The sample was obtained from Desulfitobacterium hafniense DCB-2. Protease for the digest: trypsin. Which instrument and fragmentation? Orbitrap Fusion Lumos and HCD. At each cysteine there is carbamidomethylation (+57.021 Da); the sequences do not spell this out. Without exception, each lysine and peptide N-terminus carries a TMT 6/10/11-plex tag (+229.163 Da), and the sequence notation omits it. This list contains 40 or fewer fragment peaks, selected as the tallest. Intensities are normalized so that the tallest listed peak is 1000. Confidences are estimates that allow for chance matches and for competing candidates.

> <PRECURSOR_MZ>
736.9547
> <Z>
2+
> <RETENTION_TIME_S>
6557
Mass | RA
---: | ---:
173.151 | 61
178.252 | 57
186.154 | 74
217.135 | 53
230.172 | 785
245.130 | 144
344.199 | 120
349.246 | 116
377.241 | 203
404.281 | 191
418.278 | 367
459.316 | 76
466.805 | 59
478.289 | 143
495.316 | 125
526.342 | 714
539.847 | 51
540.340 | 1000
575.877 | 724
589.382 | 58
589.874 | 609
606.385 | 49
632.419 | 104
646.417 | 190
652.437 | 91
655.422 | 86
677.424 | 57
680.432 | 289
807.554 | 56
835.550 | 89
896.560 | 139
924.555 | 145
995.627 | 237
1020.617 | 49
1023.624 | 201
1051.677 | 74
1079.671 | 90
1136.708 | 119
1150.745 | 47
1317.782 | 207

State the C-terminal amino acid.
Y (tyrosine).

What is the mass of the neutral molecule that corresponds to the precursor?
By the relation M = (m/z − 1.00728) × 2, M is 1471.895 Da.

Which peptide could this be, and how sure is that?
FTKPFVIY
Reliability: 99%
Close rivals: -

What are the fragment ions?
cleaved tag 230.172, internal PFV 344.199, a1 349.246, b1 377.241, b4++ 466.805, b2 478.289, b5++ 540.340, b6++ 589.874, b7++ 646.417, a3 807.554, b3 835.550, y6 995.627, a5 1051.677, b5 1079.671